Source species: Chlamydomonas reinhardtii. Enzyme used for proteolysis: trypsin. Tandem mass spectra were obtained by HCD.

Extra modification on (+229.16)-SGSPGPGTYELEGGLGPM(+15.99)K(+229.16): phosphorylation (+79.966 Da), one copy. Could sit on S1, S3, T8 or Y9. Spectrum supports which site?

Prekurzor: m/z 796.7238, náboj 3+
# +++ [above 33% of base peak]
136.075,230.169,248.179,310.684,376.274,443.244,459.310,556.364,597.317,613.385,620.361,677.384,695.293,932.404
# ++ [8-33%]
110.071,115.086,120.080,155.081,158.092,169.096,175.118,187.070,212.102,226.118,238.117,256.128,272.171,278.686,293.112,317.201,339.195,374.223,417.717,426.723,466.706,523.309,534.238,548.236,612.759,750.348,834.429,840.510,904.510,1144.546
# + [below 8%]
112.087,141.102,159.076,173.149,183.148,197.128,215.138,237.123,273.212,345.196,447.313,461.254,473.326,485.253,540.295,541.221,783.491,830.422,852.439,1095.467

The site is S3, that is, (+229.16)-SGS(+79.97)PGPGTYELEGGLGPM(+15.99)K(+229.16). There is a fit between b1 at 317.201 and b2 at 374.223 and S3, and none between b1 at 317.201 and b2 at 374.223 and S1. S3 fits b3 at 541.221 and b5 at 695.293; the alternative, T8, fails to. The observation of b3 at 541.221 and b5 at 695.293 is consistent with S3 and inconsistent with Y9.

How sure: 99%
Annotated peaks: 376.274: y1, 523.309: y2, 620.361: y3, 310.684: y3(2+), 677.384: y4, 339.195: y4(2+), 904.510: y7, 317.201: b1, 374.223: b2, 541.221: b3, 695.293: b5, 459.310: y2-CH4SO, 556.364: y3-CH4SO, 278.686: y3-CH4SO(2+), 613.385: y4-CH4SO, 783.491: y6-CH4SO, 840.510: y7-CH4SO, 443.244: b3-H3PO4, 540.295: b4-H3PO4, 597.317: b5-H3PO4, 852.439: b8-H3PO4, 932.404: b8-H2O, 1095.467: b9-H2O, 1144.546: b10-H3PO4, 155.081: internal PG, 159.076: internal GT, 187.070: internal EG, 212.102: internal GPG, 238.117: internal PGT-H2O, 256.128: internal PGT, 293.112: internal YE, 548.236: internal PGTYE, 136.075: Imm-Y, 230.169: tag ion